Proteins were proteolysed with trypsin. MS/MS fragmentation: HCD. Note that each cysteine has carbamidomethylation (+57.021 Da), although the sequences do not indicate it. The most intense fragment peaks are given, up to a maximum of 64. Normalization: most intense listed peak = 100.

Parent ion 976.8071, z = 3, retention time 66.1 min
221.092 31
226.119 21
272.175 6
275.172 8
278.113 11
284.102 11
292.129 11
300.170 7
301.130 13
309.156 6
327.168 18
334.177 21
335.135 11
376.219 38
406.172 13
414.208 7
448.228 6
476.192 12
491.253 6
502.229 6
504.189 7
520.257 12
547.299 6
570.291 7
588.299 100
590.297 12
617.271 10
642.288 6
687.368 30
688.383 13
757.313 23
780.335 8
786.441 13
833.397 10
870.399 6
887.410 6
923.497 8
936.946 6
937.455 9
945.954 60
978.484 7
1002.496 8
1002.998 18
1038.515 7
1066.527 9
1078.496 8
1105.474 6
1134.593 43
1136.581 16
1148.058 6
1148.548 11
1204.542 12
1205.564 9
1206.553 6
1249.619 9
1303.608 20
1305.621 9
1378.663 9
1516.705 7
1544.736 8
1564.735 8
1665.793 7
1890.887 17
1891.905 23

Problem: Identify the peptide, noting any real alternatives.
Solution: GYIWNYGALPQTWEDPNHVVPDTGAK 99%

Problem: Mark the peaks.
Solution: 221.09 b2; 226.12 int(PQ); 272.18 int(IW-28); 275.17 y3; 278.11 int(NY); 292.13 int(YGA); 300.17 int(IW); 301.13 int(WN); 309.16 int(PQT-18); 327.17 int(PQT); 334.18 b3; 335.14 int(NYG); 376.22 y4; 406.17 int(NYGA); 448.23 int(PNHV); 520.26 b4; 547.30 int(PNHVV); 570.29 y6-18; 588.30 y6; 617.27 b5-17; 642.29 int(PQTWE); 687.37 y7; 757.31 int(PQTWED); 780.34 b6-17; 786.44 y8; 833.40 y15^2; 923.50 y9; 936.95 y17-18^2; 937.46 y17-18^2+i; 945.95 y17^2; 1002.50 y18^2; 1003.00 y18^2+i; 1038.52 b9; 1066.53 y20^2; 1134.59 y11; 1148.06 y21^2; 1249.62 y12; 1378.66 y13; 1564.74 y14; 1665.79 y15; 1890.89 y17; 1891.91 y17+i

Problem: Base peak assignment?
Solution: m/z 588.299 is labelled y6, which refers to the last 6 residues (PDTGAK), charge 1+.

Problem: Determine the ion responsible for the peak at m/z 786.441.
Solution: The identity of the m/z 786.441 peak is y8: the last 8 residues (VVPDTGAK), charge 1+.